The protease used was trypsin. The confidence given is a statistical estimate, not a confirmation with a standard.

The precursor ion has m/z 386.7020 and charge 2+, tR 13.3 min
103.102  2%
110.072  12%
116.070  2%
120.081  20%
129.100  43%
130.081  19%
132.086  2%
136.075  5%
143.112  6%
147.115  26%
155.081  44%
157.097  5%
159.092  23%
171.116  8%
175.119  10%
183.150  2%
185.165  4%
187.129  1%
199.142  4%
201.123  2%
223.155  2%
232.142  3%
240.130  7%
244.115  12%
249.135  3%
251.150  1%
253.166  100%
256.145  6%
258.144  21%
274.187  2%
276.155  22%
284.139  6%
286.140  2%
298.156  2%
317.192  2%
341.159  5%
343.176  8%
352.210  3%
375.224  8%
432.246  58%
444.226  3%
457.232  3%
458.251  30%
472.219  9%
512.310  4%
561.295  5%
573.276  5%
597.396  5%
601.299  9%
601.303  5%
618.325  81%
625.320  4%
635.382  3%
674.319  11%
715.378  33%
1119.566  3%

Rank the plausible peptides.
GPWGVEK
Match confidence: secure

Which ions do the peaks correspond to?
y1 = 147.115 | y2 = 276.155 | y3 = 375.224 | y4 = 432.246 | y5 = 618.325 | y6 = 715.378 | b2 = 155.081 | b3 = 341.159 | y2-H2O = 258.144 | y5-NH3 = 601.299 | internal GV = 157.097 | internal PW-CO = 256.145 | internal PW = 284.139 | internal GVE = 286.140 | internal WGV = 343.176 | internal WGVE = 472.219 | Imm-W = 159.092

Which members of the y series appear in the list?
y1, y2, y3, y4, y5 and y6.